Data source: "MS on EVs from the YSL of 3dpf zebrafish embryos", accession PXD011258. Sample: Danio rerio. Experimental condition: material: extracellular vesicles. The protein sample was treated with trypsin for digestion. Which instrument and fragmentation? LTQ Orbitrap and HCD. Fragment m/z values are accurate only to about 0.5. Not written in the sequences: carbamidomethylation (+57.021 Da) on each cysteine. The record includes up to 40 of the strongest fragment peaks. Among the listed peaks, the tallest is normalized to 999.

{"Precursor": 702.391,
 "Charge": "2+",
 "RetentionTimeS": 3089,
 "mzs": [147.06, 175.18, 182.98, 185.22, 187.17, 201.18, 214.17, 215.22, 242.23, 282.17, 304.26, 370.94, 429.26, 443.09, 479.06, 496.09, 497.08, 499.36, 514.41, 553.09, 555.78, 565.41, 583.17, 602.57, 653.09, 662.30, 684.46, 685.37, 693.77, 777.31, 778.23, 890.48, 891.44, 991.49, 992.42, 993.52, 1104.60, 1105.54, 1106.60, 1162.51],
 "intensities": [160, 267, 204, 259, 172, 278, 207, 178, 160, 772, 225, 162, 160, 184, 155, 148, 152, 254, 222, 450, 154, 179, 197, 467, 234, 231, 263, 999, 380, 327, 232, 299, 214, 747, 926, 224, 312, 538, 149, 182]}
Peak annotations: 175.18 [y1], 182.98 [b2-H2O], 201.18 [b2], 282.17 [b3-H2O], 304.26 [y2], 514.41 [b5], 553.09 [y9²⁺], 602.57 [y10²⁺], 653.09 [y11²⁺], 662.30 [y5], 693.77 [precursor-H2O²⁺], 777.31 [y6], 890.48 [y7], 891.44 [y7 iso1], 991.49 [y8], 1104.60 [y9]
Peptide candidates:
- VTVITLDTKEER (99%)
Formula: C60H106N16O22; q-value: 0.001; Order not shown by the fragments: T8-E10